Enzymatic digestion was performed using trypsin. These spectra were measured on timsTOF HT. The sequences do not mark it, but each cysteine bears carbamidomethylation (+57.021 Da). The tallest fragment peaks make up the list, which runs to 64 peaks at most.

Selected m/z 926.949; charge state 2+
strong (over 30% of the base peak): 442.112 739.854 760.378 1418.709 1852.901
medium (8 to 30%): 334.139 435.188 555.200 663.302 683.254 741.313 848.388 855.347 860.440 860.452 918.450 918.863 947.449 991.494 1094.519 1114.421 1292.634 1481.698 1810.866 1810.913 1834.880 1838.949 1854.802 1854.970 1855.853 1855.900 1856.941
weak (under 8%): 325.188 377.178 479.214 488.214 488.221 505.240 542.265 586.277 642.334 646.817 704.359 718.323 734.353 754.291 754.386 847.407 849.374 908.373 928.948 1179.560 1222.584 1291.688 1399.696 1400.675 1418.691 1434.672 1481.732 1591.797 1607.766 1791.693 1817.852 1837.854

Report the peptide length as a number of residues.
The peptide has 17 residues.

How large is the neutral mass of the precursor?
Using (m/z − 1.00728) × 2, the mass is 1851.883 Da.

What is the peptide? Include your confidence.
- DFATPVQFVNASAQSDR (prob. 0.99)

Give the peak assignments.
377.178 = y3, 505.240 = y4, 663.302 = y6, 734.353 = y7, 848.388 = y8, 947.449 = y9, 1094.519 = y10, 1222.584 = y11, 1418.709 = y13, 760.378 = y14²⁺, 334.139 = b3, 435.188 = b4, 488.214 = y4-NH3, 1400.675 = y13-H2O, 860.440 = y16-H2O²⁺, 325.188 = internal-PVQ